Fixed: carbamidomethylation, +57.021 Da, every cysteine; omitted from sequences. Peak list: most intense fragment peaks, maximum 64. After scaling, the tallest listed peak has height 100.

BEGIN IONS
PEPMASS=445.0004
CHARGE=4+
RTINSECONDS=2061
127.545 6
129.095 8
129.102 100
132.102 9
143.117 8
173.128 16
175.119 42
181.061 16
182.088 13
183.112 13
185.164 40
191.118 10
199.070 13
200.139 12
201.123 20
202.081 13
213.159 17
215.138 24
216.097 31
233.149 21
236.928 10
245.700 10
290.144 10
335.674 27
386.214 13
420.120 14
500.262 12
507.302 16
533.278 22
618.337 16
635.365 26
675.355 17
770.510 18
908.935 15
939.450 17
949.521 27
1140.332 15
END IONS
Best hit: SQVISNAKNTVQGFKR
Certainty: strong
Competing matches: n/a
Error: +4.6 ppm
Cleavages seen: 5 of 15
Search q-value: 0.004
Protein: Heat shock 70 kDa protein 4 (Hspa4, Q61316)
Residues: 54-69
Protein's organism: Mus musculus
Peak identities: 175.119 (y(1)), 507.302 (y(4)), 635.365 (y(5)), 949.521 (y(8)), 216.097 (b(2)), 618.337 (y(5)-NH3), 199.070 (b(2)-NH3)

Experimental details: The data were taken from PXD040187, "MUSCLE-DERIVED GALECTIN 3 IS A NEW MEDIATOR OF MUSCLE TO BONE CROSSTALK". Material from Mus musculus was analysed. Enzyme: trypsin. Mass spectrometer: Q Exactive.